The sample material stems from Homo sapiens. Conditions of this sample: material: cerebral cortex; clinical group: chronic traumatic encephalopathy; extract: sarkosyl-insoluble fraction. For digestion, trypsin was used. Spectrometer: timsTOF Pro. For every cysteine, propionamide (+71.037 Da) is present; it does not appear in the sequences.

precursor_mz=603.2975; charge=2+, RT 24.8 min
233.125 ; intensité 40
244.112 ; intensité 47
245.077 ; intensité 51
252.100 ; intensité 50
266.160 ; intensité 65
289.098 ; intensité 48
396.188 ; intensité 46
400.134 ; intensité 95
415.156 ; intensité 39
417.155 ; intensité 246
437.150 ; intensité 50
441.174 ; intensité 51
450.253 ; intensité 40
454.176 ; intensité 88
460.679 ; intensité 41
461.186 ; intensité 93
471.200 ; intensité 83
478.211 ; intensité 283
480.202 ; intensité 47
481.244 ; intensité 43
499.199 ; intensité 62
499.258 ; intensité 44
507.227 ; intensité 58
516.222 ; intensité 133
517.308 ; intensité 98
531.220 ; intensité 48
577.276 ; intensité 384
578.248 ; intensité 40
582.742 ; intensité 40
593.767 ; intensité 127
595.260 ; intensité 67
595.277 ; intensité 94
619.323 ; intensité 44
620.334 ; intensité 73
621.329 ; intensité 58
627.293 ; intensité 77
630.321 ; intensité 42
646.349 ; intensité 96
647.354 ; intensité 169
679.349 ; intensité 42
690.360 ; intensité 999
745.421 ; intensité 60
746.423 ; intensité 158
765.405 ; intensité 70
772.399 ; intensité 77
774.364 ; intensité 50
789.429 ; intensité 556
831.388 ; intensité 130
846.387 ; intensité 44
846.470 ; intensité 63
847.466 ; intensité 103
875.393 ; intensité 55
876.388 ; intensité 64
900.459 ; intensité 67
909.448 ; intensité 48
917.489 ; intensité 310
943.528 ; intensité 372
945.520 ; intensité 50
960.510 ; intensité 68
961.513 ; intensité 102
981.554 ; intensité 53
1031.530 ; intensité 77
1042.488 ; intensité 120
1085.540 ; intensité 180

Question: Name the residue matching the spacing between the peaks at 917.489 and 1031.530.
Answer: For a gap of 114.041, the match is asparagine (N), with residue mass 114.043.

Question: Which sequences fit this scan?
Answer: CNQVLVCER
Conf.: 0.99

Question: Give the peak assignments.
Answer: 478.211 -> y3, 577.276 -> y4, 690.360 -> y5, 789.429 -> y6, 917.489 -> y7, 1031.530 -> y8, 289.098 -> b2, 417.155 -> b3, 516.222 -> b4, 461.186 -> y3-NH3, 772.399 -> y6-NH3, 900.459 -> y7-NH3, 499.199 -> b4-NH3

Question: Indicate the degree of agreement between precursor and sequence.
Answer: Since the calculated m/z is 603.2919, the error works out to +9.3 ppm.

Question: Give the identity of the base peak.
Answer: m/z 690.360 corresponds to y5, i.e. the last 5 residues (LVCER), charge 1+.